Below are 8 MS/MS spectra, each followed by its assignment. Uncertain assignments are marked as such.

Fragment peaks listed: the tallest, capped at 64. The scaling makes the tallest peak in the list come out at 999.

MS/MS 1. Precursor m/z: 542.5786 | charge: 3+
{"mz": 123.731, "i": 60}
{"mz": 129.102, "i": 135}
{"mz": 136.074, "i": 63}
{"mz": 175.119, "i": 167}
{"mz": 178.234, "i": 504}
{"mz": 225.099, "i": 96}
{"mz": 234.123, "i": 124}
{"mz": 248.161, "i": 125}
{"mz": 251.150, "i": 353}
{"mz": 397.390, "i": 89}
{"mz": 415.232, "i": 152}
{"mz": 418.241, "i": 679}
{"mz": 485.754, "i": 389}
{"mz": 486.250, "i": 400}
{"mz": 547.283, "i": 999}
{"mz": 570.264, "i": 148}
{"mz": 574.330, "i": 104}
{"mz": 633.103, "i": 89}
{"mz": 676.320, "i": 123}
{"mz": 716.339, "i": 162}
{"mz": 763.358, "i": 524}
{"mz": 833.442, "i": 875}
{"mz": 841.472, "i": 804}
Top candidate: YSHSIQM(+15.99)SEEGSVR
How sure: 90%
Close rivals: nothing close
Error: -0.7 ppm
Protein's organism: Trichoplusia ni
Peak annotations: 547.28 y5 | 418.24 y4 | 763.36 y7 | 175.12 y1 | 716.34 b6 | 570.26 b5-H2O | 676.32 y6 | 136.07 imm(Y)

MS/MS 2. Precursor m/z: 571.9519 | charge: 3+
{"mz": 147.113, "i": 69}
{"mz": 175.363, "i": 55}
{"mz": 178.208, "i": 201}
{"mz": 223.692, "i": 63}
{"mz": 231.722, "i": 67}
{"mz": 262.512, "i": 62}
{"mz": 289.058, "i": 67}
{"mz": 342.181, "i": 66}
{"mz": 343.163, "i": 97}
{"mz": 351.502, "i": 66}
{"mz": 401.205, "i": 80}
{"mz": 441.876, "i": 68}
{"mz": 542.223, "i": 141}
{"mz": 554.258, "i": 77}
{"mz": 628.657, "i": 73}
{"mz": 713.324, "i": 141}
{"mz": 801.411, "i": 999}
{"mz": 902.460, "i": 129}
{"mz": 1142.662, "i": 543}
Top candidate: NDLQQNVTPSNQDIK
How sure: 90%
Close rivals: nothing close
Error: +0.5 ppm
Protein's organism: Trichoplusia ni
Peak annotations: 801.41 y7 | 542.22 int(PSNQD) | 713.32 b6 | 902.46 y8 | 343.16 b3 | 401.21 y7++ | 147.11 y1

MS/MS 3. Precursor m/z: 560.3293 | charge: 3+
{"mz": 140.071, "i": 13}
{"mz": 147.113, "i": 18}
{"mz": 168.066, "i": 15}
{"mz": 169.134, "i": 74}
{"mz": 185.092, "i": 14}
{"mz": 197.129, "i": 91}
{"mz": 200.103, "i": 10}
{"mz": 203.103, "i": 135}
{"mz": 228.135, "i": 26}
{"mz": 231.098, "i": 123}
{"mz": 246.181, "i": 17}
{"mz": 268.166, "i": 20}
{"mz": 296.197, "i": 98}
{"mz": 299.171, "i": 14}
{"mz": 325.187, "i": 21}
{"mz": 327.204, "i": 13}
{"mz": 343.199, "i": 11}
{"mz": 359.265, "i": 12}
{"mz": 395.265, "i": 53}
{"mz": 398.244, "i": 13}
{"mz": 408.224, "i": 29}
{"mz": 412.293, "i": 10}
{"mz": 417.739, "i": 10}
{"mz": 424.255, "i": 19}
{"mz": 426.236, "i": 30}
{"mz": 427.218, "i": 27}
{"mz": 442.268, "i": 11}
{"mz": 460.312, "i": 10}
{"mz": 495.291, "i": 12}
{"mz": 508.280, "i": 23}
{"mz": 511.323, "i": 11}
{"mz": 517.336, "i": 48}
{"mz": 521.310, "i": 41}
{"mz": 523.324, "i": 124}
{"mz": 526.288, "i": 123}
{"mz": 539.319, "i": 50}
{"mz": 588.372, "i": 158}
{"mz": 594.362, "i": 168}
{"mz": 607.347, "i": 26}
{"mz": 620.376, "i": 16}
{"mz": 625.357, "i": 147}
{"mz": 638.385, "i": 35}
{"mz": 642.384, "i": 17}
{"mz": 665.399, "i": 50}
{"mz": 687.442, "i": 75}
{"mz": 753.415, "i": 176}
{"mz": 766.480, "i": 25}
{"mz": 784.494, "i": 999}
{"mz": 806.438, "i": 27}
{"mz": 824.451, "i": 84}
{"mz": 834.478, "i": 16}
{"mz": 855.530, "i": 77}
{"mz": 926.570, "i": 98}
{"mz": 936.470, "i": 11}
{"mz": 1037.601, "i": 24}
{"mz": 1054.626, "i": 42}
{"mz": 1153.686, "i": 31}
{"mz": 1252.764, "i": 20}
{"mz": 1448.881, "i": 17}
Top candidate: TEPVVVQAAPVAGTIVK
How sure: 99%
Close rivals: nothing close
Error: -0.3 ppm
Protein's organism: Trichoplusia ni
Peak annotations: 784.49 y8 | 753.42 b7 | 594.36 int(PVVVQA) | 588.37 y6 | 625.36 b6 | 203.10 a2 | 523.32 int(PVVVQ) | 526.29 b5 | 231.10 b2 | 926.57 y10 | 296.20 int(PVV) | 197.13 int(PV) | 824.45 b8 | 855.53 y9 | 687.44 y7 | 169.13 int(PV-CO) | 395.27 int(PVVV) | 539.32 int(PVAGTI) | 517.34 y5 | 1054.63 y11 | 1153.69 y12 | 426.24 int(PVAGT) | 427.22 b4 | 806.44 b8-H2O | 228.14 int(VQ) | 607.35 b6-H2O | 766.48 y8-H2O | 1037.60 y11-NH3 | 508.28 b5-H2O | 325.19 int(PVAG) | 268.17 int(APV) | 1252.76 y13 | 147.11 y1 | 246.18 y2 | 1448.88 y15 | 299.17 int(VQA) | 327.20 int(VVQ) | 359.27 y3 | 343.20 int(AGTI) | 460.31 y4 | 200.10 int(QA)

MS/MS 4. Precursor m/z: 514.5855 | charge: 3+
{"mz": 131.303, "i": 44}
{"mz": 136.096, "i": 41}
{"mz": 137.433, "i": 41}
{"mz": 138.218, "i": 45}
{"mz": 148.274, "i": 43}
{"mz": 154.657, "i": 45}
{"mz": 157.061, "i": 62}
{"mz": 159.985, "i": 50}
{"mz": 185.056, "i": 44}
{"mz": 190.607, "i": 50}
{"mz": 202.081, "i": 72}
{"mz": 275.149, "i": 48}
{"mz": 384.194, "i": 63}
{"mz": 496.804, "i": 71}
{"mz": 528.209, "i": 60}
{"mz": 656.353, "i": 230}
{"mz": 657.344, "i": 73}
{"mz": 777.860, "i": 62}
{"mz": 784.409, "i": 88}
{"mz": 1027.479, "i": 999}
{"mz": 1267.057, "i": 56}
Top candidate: SNSNQNLQGTVHSR
How sure: 60%
Close rivals: something else, 40%
Peak annotations: 656.35 y6 | 784.41 y7 | 202.08 b2 | 384.19 y7-NH3++ | 185.06 b2-NH3

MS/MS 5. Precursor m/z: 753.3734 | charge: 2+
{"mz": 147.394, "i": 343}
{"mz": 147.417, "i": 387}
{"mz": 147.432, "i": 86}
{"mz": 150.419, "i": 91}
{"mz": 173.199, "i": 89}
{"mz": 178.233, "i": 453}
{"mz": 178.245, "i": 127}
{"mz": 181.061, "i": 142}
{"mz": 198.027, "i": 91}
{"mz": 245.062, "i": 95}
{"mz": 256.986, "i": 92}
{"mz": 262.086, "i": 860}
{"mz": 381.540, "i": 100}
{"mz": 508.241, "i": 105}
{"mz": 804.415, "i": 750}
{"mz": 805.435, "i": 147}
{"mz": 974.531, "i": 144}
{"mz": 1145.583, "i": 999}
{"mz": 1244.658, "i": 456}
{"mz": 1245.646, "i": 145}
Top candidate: NM(+15.99)VGNGISATGEALR
How sure: 90%
Close rivals: nothing close
Error: +1.2 ppm
Protein's organism: Trichoplusia ni
Peak annotations: 1145.58 y12 | 262.09 b2 | 804.42 y8 | 1244.66 y13 | 974.53 y10 | 245.06 b2-NH3

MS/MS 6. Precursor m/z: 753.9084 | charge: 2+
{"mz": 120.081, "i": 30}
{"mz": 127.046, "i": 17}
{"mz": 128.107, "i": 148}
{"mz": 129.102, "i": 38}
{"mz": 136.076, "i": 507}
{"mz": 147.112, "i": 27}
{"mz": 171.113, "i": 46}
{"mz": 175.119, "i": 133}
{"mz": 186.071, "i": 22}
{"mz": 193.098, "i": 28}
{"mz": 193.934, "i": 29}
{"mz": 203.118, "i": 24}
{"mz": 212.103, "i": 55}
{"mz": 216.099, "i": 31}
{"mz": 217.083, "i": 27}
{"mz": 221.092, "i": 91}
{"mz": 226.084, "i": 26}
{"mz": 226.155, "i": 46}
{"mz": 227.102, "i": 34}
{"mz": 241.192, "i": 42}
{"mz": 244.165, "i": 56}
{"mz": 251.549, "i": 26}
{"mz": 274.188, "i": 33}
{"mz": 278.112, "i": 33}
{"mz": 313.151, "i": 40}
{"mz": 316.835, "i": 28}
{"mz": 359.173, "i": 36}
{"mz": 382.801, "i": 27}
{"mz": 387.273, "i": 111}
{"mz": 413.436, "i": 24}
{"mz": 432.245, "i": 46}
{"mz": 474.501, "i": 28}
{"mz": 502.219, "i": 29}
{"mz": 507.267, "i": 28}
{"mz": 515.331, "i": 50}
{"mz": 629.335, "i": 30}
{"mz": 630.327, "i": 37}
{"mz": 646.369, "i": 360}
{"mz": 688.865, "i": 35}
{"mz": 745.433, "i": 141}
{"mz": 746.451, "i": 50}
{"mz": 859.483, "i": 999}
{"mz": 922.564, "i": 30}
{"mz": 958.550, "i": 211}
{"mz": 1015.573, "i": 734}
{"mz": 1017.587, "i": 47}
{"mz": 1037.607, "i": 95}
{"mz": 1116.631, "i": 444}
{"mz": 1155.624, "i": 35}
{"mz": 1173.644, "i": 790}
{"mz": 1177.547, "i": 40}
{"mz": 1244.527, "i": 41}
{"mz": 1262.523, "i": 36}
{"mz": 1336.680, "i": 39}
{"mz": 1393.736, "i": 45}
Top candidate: LGYGTGVNVMQLVR
How sure: 99%
Close rivals: nothing close
Error: -0.1 ppm
Peak annotations: 859.48 y7 | 1173.64 y11 | 1015.57 y9 | 136.08 imm(Y) | 1116.63 y10 | 646.37 y5 | 958.55 y8 | 745.43 y6 | 175.12 y1 | 387.27 y3 | 221.09 int(GY) | 515.33 y4 | 171.11 b2 | 1393.74 y13 | 630.33 b7-H2O | 359.17 int(VMQ) | 1155.62 y11-H2O | 274.19 y2 | 278.11 int(GYG) | 216.10 int(GTG) | 193.10 int(GY-CO)

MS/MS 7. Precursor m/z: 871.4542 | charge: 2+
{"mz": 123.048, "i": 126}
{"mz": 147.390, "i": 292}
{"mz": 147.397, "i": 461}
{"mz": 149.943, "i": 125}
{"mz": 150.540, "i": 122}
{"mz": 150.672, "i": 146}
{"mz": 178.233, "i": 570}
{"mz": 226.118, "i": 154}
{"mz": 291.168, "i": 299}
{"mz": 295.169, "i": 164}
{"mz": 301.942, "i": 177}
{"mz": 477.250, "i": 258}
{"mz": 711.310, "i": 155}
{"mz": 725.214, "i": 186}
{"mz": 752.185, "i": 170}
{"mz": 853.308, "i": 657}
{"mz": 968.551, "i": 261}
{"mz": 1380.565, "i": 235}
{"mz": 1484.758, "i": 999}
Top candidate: EKPQQYGHALLWGSK
How sure: 60%
Close rivals: something else, 40%
Peak annotations: 1484.76 y13 | 291.17 y3 | 477.25 y4

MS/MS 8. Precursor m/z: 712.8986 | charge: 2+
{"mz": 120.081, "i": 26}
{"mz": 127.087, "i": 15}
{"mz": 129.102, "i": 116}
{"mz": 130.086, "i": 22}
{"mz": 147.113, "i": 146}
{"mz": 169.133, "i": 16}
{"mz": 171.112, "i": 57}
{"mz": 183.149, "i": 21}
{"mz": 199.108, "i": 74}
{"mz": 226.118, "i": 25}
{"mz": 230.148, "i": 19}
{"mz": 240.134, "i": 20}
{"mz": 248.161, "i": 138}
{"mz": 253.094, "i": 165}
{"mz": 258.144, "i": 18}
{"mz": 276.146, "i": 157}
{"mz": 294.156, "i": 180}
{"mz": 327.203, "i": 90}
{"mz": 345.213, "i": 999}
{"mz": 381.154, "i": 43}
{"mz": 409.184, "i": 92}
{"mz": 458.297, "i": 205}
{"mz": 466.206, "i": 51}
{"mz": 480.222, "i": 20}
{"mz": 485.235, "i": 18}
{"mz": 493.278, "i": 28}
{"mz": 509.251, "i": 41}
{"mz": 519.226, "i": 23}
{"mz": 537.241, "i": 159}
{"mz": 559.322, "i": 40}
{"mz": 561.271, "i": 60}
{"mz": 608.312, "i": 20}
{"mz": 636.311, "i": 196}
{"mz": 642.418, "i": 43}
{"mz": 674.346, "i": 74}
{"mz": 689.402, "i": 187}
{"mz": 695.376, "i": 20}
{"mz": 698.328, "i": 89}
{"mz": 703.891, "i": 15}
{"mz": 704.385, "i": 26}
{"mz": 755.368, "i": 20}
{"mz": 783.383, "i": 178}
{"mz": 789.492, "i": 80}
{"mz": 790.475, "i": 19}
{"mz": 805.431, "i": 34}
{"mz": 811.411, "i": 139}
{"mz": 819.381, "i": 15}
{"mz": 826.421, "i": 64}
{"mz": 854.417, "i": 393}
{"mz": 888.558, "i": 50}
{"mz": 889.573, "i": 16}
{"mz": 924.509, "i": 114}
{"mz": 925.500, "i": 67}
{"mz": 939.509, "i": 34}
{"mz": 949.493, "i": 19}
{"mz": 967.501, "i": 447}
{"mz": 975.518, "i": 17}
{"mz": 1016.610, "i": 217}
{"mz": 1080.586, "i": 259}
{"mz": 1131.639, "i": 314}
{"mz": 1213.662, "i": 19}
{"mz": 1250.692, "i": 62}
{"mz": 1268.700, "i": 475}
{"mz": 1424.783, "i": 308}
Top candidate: GVHDGAVFALLPTK
How sure: 99%
Close rivals: nothing close
Error: +0.2 ppm
Protein's organism: Trichoplusia ni
Peak annotations: 345.21 y3 | 1268.70 y12 | 967.50 b10 | 854.42 b9 | 1131.64 y11 | 1424.78 prec | 1080.59 b11 | 1016.61 y10 | 458.30 y4 | 636.31 b7 | 294.16 b3 | 783.38 b8 | 253.09 int(HD) | 537.24 b6 | 276.15 b3-H2O | 147.11 y1 | 248.16 y2 | 129.10 a2 | 409.18 b4 | 327.20 y3-H2O | 789.49 y7 | 199.11 int(PT) | 826.42 a9 | 1250.69 y12-H2O | 171.11 int(AV) | 466.21 b5 | 888.56 y8 | 381.15 int(HDGA) | 642.42 y6 | 939.51 a10 | 120.08 imm(F) | 704.39 prec-NH3++ | 519.23 b6-H2O | 130.09 y1-NH3 | 608.31 a7 | 230.15 y2-H2O | 949.49 b10-H2O | 703.89 prec-H2O++

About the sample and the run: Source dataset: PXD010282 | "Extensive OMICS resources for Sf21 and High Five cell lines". Species listed for the study: Spodoptera frugiperda and Trichoplusia ni. Peptides were generated by digestion with trypsin. Charge deconvolution was applied to those fragments whose charge was readable.